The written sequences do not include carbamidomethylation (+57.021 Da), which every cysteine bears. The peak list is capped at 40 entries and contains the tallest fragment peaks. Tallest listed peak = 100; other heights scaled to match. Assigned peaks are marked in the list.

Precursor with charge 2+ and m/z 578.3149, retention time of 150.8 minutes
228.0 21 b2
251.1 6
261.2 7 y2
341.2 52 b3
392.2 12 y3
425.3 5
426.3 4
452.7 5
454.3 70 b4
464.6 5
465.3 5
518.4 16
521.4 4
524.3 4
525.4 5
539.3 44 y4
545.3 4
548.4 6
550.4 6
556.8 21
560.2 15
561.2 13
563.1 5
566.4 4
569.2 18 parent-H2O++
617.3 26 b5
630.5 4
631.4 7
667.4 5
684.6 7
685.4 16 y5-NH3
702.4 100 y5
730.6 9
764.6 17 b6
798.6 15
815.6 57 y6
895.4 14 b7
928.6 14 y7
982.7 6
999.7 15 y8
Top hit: [+43.0058]-IALIYFMNK - probable, 90%
Molecular formula: C55H86N12O13S
Monoisotopic mass: 1154.6158 Da
Mass error: -0.5 ppm
Bonds covered: 7 of 8
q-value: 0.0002
Observed mass: 1154.615 Da
Order not fixed by the main ion series: N8-K9

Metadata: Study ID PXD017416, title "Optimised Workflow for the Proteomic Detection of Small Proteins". Source species: Bacillus subtilis subsp. subtilis str. 168. Sample conditions: strain: 168 trp+; material: cells; extract: Lys-C digest; method: LTQ Orbitrap Elite, CID. Dissociation method: CID. Expect fragment mass errors of up to 0.5 m/z.